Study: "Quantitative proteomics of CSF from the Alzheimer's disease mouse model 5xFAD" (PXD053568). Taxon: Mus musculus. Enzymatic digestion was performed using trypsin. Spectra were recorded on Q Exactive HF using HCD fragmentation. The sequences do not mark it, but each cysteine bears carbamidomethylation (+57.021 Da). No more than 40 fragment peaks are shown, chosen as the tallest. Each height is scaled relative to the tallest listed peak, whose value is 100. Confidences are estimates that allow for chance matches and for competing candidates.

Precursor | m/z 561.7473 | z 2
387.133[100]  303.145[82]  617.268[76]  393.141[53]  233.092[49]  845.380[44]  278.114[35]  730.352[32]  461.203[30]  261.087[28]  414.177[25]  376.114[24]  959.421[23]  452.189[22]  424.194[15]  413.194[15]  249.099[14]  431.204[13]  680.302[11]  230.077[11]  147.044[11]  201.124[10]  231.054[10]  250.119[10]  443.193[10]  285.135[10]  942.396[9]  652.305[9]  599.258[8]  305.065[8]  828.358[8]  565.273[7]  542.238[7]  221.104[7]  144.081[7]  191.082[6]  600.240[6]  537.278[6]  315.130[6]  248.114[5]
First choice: YNDLGEQHF - secure, 99%
Modifications: none; Elemental formula: C50H67N13O17; Error: +2.0 ppm; Cleavages seen: 6 of 8; Measured neutral mass: 1121.480 Da; Specificity: one end was not made by the enzyme
Peak labels: 303.145 [y2 +HF] | 431.204 [y3 +Q] | 617.268 [y5 +GE] | 730.352 [y6 +L] | 845.380 [y7 +D] | 959.421 [y8 +N] | 278.114 [b2 +YN] | 393.141 [b3 +D] | 285.135 [y2-H2O] | 413.194 [y3-H2O] | 414.177 [y3-NH3] | 542.238 [y4-H2O] | 599.258 [y5-H2O] | 600.240 [y5-NH3] | 828.358 [y7-NH3] | 942.396 [y8-NH3] | 261.087 [b2-NH3] | 376.114 [b3-NH3] | 250.119 [a2] | 230.077 [internal ND] | 315.130 [internal GEQ] | 452.189 [internal GEQH]